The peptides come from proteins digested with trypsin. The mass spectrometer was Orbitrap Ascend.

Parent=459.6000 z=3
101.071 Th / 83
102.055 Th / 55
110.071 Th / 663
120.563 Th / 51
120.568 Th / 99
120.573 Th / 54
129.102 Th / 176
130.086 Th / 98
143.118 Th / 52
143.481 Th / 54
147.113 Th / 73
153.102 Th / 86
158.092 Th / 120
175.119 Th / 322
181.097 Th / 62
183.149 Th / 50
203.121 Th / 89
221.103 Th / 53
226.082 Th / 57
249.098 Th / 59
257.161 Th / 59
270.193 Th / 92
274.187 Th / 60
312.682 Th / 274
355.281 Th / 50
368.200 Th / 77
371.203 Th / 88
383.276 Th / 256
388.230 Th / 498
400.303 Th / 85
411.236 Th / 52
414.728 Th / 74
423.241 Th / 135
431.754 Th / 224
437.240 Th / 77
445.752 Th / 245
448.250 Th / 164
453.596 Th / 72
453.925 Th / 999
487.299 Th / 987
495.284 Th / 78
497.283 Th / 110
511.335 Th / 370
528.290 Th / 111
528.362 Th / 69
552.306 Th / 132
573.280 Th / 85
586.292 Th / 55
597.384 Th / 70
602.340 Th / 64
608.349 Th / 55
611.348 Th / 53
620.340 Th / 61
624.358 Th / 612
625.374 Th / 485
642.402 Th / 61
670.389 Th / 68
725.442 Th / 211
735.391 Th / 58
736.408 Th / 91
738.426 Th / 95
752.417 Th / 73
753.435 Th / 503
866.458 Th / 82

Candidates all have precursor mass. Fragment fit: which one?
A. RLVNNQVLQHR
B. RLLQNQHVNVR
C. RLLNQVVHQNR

Option: B; peptide: RLLQNQHVNVR.

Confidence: very high, 99%
Peak annotations:
y1 175.119
y2 274.187
y3 388.230
y4 487.299
y5 624.358
y5++ 312.682
y6 752.417
y7 866.458
b2 270.193
b3 383.276
b4 511.335
b5 625.374
b6 753.435
b7++ 445.752
b8++ 495.284
b9++ 552.306
y1-NH3 158.092
y2-NH3 257.161
y3-NH3 371.203
y6-NH3 735.391
y6-NH3++ 368.200
b5-NH3 608.349
b6-NH3 736.408
b7-NH3++ 437.240
a3 355.281
a5 597.384
a6 725.442
parent-H2O+++ 453.596
parent-NH3+++ 453.925
imm(Q) 101.071
imm(H) 110.071